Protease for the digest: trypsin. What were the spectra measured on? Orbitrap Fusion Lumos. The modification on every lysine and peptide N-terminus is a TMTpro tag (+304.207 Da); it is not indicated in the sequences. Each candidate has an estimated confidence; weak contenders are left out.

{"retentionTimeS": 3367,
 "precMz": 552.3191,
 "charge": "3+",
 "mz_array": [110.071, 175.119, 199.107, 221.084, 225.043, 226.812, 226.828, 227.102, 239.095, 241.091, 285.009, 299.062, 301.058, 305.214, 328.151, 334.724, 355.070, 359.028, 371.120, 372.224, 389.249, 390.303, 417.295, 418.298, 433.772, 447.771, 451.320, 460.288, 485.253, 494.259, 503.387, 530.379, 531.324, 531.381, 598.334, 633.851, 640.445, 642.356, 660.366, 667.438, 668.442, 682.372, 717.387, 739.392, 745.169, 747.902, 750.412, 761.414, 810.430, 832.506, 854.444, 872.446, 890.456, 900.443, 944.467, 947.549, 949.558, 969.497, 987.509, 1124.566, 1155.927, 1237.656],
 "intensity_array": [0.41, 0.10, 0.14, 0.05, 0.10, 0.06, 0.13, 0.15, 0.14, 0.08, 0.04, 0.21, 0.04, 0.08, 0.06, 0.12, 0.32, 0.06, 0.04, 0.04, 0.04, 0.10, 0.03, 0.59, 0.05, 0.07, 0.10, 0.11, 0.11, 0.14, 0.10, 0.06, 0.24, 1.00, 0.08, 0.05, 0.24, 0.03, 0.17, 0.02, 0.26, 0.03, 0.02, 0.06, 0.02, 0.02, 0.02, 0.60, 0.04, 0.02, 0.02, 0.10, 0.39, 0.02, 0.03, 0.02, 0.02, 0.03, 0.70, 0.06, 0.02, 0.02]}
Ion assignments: {"110.071": "immonium H", "175.119": "y_1", "199.107": "PE-CO internal", "227.102": "PE internal", "305.214": "whole tag", "328.151": "PET internal", "334.724": "b_3++", "372.224": "y_3-NH3", "389.249": "y_3", "390.303": "a_1", "418.298": "b_1", "447.771": "b_5++", "460.288": "y_4", "485.253": "y_9-H2O++", "494.259": "y_9++", "503.387": "a_2", "531.324": "y_5", "531.381": "b_2", "598.334": "b_8++", "633.851": "b_9++", "640.445": "a_3", "642.356": "y_6-H2O", "660.366": "y_6", "668.442": "b_3", "761.414": "y_7", "872.446": "y_8-H2O", "890.456": "y_8", "969.497": "y_9-H2O", "987.509": "y_9", "1124.566": "y_10", "1237.656": "y_11"}
Peptide: LLHPETEAALTR [near certain]
Mods: only the fixed ones; Formula: C67[13C]7H124N18[15N]2O22; Monoisotopic mass: 1653.9375 Da; Error: -1.2 ppm; Matched intensity: 77%; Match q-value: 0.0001; Residues the ladder does not order: L10-T11